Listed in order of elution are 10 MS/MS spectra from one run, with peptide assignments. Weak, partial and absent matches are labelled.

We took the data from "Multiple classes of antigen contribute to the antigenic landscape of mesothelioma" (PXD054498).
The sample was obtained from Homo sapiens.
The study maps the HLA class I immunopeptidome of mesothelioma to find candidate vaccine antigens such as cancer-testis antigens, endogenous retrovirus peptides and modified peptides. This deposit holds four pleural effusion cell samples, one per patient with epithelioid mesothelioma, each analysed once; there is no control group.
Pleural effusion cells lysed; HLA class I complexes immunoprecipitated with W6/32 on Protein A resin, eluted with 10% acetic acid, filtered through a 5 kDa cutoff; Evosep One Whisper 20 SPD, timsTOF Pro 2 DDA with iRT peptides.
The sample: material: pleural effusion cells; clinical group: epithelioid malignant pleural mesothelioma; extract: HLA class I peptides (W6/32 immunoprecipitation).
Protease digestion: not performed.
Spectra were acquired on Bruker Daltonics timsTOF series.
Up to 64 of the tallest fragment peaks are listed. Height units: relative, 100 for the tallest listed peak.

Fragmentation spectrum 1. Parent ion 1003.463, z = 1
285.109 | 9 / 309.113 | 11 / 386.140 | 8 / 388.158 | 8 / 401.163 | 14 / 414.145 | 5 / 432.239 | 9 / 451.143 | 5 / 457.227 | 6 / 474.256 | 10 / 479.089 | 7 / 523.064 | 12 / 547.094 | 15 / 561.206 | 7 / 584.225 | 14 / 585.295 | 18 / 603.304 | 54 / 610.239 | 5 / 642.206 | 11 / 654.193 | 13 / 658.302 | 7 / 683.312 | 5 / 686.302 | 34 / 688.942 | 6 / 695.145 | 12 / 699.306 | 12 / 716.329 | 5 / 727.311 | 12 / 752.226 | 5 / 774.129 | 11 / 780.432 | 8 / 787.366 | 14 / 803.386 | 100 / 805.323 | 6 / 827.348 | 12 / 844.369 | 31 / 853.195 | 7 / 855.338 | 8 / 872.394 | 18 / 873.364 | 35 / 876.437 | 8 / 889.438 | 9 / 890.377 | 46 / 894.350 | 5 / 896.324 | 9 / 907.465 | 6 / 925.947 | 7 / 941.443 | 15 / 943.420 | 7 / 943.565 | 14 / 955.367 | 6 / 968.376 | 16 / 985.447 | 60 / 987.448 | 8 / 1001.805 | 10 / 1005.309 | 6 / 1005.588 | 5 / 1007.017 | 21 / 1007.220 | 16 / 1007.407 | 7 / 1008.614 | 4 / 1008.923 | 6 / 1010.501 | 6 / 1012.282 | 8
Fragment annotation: y7 at 803.386; parent-H2O at 985.447; y5 at 603.304; b6 at 686.302; y5-H2O at 585.295; b4 at 401.163; y4 at 474.256; b8-NH3 at 855.338; a6 at 658.302; y4-NH3 at 457.227
Putative IDs:
  AEAEERGEL (99%)
Modifications: none; Calculated mass: 1002.4618 Da; Intensity explained: 35%; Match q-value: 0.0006; Source protein: Keratin, type II cytoskeletal 7 (KRT7, P08729); Protein positions: 337-345; Protein's organism: Homo sapiens

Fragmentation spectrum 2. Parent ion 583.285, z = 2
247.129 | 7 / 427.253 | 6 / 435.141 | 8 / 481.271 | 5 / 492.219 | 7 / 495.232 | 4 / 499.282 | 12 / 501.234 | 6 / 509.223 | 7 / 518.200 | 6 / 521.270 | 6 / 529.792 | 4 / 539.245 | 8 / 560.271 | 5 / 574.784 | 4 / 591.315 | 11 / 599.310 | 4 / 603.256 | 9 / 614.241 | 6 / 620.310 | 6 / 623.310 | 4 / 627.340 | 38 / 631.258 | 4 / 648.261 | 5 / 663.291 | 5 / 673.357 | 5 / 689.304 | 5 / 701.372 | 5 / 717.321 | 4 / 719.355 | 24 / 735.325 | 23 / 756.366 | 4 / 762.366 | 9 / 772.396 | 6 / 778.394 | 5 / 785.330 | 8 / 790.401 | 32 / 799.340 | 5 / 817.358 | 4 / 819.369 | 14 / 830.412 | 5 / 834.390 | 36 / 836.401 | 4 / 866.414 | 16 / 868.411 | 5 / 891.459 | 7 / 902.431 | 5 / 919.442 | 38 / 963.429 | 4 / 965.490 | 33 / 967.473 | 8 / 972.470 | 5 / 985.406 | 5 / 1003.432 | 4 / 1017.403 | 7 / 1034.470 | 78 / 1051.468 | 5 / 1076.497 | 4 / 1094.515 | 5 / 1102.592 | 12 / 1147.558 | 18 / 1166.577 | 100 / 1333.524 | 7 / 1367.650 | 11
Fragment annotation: b9 at 1034.470; b8 at 919.442; b6 at 627.340; y8 at 965.490; b7 at 790.401; y7 at 866.414; b5 at 499.282; b9-NH3++ at 509.223; a8 at 891.459; y2 at 247.129; b7-H2O at 772.396; b5-H2O at 481.271; y9 at 1094.515
Putative IDs:
  AEVKAQYEDI (99%)
Modifications: none; Calculated mass: 1164.5663 Da; Intensity explained: 37%; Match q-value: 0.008

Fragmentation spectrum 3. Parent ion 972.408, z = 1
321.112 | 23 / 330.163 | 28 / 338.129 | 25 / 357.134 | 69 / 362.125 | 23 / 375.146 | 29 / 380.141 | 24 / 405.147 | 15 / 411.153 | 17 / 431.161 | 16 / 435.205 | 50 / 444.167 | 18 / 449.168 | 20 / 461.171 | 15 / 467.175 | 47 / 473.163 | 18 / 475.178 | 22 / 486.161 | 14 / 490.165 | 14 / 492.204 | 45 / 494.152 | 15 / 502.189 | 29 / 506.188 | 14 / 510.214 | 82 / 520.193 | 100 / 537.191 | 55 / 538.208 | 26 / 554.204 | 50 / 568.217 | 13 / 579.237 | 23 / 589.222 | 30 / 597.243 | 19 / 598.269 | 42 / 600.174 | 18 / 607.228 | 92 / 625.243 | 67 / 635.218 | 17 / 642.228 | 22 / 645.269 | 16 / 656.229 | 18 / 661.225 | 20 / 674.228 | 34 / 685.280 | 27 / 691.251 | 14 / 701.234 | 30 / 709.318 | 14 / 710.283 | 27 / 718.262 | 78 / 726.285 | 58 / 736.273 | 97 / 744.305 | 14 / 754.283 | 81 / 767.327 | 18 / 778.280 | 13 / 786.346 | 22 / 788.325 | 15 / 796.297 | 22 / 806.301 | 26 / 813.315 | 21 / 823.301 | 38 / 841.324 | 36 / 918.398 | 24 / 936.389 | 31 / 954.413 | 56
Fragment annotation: b5-H2O at 520.193; b7-H2O at 736.273; b6-H2O at 607.228; a5 at 510.214; b7 at 754.283; b4-H2O at 357.134; b6 at 625.243; a7 at 726.285; parent-H2O at 954.413; y4 at 435.205; int SYSE at 467.175; y5 at 598.269; b8-H2O at 823.301; b8 at 841.324; b4 at 375.146; y3-H2O at 330.163; b5 at 538.208; int SYS at 338.129; int YSE at 380.141; y7 at 786.346; a8 at 813.315; a6 at 597.243
Putative IDs:
  GETSYSESL (99%)
Modifications: none; Calculated mass: 971.4084 Da; Intensity explained: 53%; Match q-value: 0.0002; Source protein: Melanotransferrin (MELTF, P08582); Protein positions: 177-185; Protein's organism: Homo sapiens

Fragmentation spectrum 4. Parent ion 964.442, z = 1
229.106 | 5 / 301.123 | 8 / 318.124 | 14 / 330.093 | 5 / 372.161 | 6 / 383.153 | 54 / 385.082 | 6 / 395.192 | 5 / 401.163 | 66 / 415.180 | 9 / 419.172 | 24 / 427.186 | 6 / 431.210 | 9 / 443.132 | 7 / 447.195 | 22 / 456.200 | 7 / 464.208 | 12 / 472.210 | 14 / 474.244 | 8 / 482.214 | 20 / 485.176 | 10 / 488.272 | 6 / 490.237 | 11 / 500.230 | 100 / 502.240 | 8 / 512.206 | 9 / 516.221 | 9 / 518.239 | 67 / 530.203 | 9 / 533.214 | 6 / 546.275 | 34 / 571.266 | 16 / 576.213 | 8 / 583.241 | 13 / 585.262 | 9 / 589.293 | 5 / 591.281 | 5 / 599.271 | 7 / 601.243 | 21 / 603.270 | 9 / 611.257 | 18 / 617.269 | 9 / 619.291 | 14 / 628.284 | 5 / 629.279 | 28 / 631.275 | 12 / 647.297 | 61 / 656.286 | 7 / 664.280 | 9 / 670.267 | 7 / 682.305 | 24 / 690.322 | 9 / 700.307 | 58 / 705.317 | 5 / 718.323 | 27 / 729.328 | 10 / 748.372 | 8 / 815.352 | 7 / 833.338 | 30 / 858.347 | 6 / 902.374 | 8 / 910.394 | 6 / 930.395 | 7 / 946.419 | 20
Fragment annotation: b5-H2O at 500.230; b5 at 518.239; b4-H2O at 401.163; b6 at 647.297; b7-H2O at 700.307; y5 at 546.275; b8 at 833.338; b6-H2O at 629.279; b7 at 718.323; b4 at 419.172; y4 at 447.195; parent-H2O at 946.419; a6 at 619.291; b3 at 318.124; a5 at 490.237; int VEAD at 415.180; int ETTV at 431.210; a7 at 690.322; y7 at 748.372; b8-H2O at 815.352
Putative IDs:
  SETTVEADL (50%)
  DTTTPTTID (50%)
More than one peptide fits the precursor and some of the fragments.

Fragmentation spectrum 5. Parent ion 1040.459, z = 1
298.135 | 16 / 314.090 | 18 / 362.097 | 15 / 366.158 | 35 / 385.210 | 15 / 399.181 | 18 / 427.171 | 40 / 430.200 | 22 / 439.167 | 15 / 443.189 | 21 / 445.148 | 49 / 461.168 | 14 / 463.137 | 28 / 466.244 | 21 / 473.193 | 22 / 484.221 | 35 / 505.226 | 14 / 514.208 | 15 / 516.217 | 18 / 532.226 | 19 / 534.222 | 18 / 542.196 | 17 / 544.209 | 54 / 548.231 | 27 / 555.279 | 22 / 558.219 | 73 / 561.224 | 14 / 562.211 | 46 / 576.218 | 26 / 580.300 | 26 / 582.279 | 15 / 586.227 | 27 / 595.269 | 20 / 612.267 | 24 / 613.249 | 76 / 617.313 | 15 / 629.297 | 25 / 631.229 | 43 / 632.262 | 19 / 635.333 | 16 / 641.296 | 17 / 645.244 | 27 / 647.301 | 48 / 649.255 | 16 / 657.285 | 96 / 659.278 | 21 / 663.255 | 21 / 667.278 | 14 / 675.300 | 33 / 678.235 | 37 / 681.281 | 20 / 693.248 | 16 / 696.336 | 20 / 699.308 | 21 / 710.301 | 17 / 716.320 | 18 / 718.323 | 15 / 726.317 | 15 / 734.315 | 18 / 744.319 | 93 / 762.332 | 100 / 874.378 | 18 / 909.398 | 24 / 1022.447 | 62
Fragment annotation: b7 at 762.332; b6-H2O at 657.285; b7-H2O at 744.319; parent-H2O at 1022.447; b5-H2O at 544.209; a6 at 647.301; b5 at 562.211; y3 at 366.158; b6 at 675.300; y5 at 580.300; a5 at 534.222; int MDD at 362.097; b4 at 461.168
Putative IDs:
  VMDDTISPY (99%)
Modifications: none; Calculated mass: 1039.4532 Da; Intensity explained: 35%; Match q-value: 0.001; Source protein: Sphingolipid delta(4)-desaturase DES1 (DEGS1, O15121); Protein positions: 301-309; Protein's organism: Homo sapiens

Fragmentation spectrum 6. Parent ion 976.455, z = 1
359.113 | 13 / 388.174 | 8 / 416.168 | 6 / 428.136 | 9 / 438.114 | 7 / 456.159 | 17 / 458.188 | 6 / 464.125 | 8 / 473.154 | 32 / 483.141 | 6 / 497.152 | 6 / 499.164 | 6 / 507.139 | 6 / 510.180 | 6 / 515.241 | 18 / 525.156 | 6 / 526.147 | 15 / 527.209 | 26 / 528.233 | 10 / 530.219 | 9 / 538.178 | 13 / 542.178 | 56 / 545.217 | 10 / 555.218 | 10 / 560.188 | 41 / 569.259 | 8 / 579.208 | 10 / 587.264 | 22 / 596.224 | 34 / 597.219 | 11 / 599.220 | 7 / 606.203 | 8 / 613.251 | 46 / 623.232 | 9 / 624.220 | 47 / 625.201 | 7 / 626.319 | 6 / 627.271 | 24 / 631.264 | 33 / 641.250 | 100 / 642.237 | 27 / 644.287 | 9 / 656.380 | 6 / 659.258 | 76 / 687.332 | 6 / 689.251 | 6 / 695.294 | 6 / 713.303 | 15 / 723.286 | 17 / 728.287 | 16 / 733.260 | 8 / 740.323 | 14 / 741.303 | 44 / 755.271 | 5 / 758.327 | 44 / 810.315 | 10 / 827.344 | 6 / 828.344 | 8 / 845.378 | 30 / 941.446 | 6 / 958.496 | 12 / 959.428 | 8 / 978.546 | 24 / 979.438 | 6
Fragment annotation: b6-H2O at 641.250; b6 at 659.258; b5-H2O at 542.178; b7-NH3 at 741.303; b7 at 758.327; b5 at 560.188; a6 at 631.264; b4 at 473.154; b8 at 845.378; b6-NH3 at 642.237; b7-H2O at 740.323; b3 at 359.113; b8-NH3 at 828.344; parent-NH3 at 959.428; b8-H2O at 827.344; int DNSV at 416.168
Putative IDs:
  NEDNSVVSL (99%)
Modifications: none; Calculated mass: 975.4509 Da; Intensity explained: 48%; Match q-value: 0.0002; Source protein: Transitional endoplasmic reticulum ATPase (VCP, P55072); Protein positions: 33-41; Protein's organism: Homo sapiens

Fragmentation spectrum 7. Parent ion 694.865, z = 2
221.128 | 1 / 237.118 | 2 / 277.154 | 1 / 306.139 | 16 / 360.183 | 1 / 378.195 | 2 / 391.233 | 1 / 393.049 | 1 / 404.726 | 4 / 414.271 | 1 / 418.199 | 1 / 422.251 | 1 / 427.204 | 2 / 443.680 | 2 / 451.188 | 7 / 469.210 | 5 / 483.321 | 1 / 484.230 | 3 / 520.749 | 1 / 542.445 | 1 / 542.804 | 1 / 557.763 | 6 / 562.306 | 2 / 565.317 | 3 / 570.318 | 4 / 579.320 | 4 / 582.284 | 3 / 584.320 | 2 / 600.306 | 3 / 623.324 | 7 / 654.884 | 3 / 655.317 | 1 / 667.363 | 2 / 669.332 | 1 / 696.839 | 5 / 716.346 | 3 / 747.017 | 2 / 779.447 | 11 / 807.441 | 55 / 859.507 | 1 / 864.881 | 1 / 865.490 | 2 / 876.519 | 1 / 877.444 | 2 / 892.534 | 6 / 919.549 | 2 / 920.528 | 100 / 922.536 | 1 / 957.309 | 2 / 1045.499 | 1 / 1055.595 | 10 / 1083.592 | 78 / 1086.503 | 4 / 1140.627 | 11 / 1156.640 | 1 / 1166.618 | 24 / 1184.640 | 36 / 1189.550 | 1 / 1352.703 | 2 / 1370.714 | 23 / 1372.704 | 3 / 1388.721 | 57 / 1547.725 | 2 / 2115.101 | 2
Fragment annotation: b8 at 920.528; b9 at 1083.592; parent at 1388.721; b7 at 807.441; b10 at 1184.640; b10-H2O at 1166.618; y2 at 306.139; a7 at 779.447; a9 at 1055.595; b5 at 623.324; y3-H2O at 451.188; a8 at 892.534; y3 at 469.210; y4 at 582.284; int LYT at 378.195; y7-H2O at 877.444; b10-NH3++ at 584.320; int LY at 277.154; a10 at 1156.640
Putative IDs:
  TVRHEALLYTW (99%)
Modifications: none; Calculated mass: 1387.7248 Da; Intensity explained: 77%; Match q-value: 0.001; Source protein: Cytoplasmic dynein 1 heavy chain 1 (DYNC1H1, Q14204); Protein positions: 2574-2584; Protein's organism: Homo sapiens

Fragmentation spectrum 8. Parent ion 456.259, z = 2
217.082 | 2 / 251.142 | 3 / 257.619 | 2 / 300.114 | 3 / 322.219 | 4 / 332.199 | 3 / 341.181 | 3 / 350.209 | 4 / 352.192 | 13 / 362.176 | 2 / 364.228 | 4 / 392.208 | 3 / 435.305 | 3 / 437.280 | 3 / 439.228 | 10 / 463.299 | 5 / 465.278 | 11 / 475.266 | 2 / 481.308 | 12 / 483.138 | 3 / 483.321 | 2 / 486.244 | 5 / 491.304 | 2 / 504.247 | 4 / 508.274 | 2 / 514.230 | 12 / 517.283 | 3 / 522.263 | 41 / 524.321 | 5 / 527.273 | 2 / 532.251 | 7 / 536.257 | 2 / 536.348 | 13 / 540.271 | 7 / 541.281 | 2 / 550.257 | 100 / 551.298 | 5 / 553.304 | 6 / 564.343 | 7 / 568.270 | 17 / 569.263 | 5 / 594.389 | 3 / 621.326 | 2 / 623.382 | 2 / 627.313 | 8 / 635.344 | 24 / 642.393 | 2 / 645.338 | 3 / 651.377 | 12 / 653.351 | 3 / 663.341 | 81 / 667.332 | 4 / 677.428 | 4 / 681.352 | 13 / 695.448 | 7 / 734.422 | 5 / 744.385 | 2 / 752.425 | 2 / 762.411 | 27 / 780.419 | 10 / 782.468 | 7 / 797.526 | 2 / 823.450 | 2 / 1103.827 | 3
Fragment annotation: b5-H2O at 550.257; b6-H2O at 663.341; b7-H2O at 762.411; b5 at 568.270; b6 at 681.352; int TLH at 352.192; y4 at 481.308; int TLHL at 465.278; b7 at 780.419; int STLH at 439.228; a5 at 540.271; y6 at 695.448; y7 at 782.468; y4-H2O at 463.299; y6-H2O at 677.428; int LHL at 364.228; b6++ at 341.181; a6 at 653.351; b3-H2O at 300.114; y5 at 594.389; a5 isotope at 541.281; b2 at 217.082; a7 at 752.425
Putative IDs:
  ESTLHLVL (99%)
Modifications: none; Calculated mass: 910.5124 Da; Intensity explained: 61%; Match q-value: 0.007

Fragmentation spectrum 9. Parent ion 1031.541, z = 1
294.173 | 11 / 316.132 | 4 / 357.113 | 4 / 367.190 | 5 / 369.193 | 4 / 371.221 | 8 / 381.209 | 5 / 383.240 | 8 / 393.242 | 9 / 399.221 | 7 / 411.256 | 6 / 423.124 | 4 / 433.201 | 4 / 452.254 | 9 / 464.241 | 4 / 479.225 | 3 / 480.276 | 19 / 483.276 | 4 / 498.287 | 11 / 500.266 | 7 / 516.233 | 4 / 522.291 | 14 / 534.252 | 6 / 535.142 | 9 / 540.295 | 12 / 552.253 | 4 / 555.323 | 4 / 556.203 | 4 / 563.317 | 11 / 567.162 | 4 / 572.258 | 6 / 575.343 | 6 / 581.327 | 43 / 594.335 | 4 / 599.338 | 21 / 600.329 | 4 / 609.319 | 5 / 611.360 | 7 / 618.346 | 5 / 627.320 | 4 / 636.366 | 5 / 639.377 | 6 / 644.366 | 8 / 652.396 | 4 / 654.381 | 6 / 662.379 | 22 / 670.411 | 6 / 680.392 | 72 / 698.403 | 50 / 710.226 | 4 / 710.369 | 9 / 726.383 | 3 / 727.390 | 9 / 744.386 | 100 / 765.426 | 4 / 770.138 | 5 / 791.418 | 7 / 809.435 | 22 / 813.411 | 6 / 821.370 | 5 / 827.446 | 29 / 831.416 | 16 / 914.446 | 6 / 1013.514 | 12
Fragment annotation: y6 at 744.386; b7-H2O at 680.392; b7 at 698.403; b6-H2O at 581.327; b8 at 827.446; b8-H2O at 809.435; b6 at 599.338; b5-H2O at 480.276; y7 at 831.416; parent-H2O at 1013.514; int PLTVE at 540.295; b5 at 498.287; int TSPL at 399.221; int PLTV at 411.256; y4 at 534.252; y7-H2O at 813.411; y8-H2O at 914.446; a7 at 670.411; b4-H2O at 367.190; y2-H2O at 316.132; y3 at 433.201; y4-H2O at 516.233; y6-H2O at 726.383
Putative IDs:
  VTSPLTVEW (99%)
Modifications: none; Calculated mass: 1030.5335 Da; Intensity explained: 64%; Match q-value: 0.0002

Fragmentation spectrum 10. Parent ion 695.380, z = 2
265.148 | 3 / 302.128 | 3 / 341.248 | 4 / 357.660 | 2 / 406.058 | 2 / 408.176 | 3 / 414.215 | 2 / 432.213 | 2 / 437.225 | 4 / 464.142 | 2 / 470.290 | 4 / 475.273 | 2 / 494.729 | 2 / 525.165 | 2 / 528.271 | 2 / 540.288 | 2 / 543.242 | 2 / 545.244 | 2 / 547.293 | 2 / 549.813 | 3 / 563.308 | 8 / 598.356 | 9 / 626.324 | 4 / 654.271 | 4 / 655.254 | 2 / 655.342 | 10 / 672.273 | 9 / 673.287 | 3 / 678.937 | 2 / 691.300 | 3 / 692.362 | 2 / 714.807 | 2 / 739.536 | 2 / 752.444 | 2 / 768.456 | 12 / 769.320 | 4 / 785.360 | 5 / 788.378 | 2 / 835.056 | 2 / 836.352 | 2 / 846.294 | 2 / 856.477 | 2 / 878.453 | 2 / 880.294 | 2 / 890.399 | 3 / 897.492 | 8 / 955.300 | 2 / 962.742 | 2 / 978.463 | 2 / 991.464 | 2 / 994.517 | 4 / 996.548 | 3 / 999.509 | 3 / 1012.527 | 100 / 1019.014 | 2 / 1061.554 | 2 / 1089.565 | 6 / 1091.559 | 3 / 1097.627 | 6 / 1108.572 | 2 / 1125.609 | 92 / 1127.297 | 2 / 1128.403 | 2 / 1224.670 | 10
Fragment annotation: b9 at 1012.527; b10 at 1125.609; b7 at 768.456; b11 at 1224.670; b5 at 598.356; b8 at 897.492; b10++ at 563.308; b4 at 470.290; b9-H2O at 994.517; b3 at 341.248; y2 at 265.148; b10-NH3 at 1108.572
Putative IDs:
  KVIEQGLEDLVF (98%)
Modifications: none; Calculated mass: 1388.7551 Da; Intensity explained: 64%; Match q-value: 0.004; Source protein: Histone-lysine N-methyltransferase 2D (KMT2D, O14686); Protein positions: 5244-5255; Protein's organism: Homo sapiens